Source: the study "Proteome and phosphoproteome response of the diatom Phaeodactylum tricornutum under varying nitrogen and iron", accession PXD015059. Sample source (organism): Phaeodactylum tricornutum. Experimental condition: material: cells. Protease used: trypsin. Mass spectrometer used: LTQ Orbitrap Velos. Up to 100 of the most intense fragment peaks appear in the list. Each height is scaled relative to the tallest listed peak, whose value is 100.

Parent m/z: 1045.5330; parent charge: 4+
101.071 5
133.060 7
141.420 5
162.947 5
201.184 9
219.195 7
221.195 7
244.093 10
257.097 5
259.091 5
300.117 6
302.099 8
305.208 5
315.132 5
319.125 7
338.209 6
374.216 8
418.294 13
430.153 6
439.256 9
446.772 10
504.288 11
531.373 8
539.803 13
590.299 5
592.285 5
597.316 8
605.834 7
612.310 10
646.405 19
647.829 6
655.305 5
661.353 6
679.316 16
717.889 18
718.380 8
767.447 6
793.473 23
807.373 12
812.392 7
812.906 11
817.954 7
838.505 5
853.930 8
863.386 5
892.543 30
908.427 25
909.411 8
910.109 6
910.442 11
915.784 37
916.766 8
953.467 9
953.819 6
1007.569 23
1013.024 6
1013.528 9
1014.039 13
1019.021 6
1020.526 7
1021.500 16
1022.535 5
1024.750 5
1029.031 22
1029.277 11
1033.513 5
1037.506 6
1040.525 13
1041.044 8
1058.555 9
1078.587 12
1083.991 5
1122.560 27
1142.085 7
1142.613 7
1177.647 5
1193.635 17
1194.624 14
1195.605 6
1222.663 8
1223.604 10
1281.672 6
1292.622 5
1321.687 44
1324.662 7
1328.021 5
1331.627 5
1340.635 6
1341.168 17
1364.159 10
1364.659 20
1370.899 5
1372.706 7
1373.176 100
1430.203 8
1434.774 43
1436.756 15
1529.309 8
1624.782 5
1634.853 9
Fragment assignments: 374.216 -> y4, 592.285 -> y6, 679.316 -> y7, 807.373 -> y8, 908.427 -> y9, 1021.500 -> y10, 1122.560 -> y11, 1142.085 -> y20++, 1223.604 -> y21++, 1324.662 -> y23++, 1373.176 -> y24++, 915.784 -> y24+++, 953.467 -> y25+++, 418.294 -> b1, 531.373 -> b2, 646.405 -> b3, 793.473 -> b4, 892.543 -> b5, 1007.569 -> b6, 1078.587 -> b7, 1193.635 -> b8, 1321.687 -> b9, 1434.774 -> b10, 1058.555 -> y11-CH4SO, 1372.706 -> y14-CH4SO, 1341.168 -> y24-CH4SO++, 1364.159 -> y24-H2O++, 1364.659 -> y24-NH3++, 1041.044 -> precursor-H2O++++, 244.093 -> internal DQ, 300.117 -> internal PSD, 302.099 -> internal DAD, 430.153 -> internal DADQ, 101.071 -> Q immonium
Rank 1: [iTRAQ8plex]-LLDFVDADQLPSDYGGK[iTRAQ8plex]GQDTNVTLTQSM[Oxidation]AGAAR 99%
Theoretical neutral mass: 4178.1051 Da; Precursor error: -0.5 ppm; Share of listed intensity explained: 55%; Bonds covered: 20 of 33; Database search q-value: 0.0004; Protein: CRAL-TRIO domain-containing protein (PHATRDRAFT_42504, B7FRI5); Precursor neutral mass: 4178.103 Da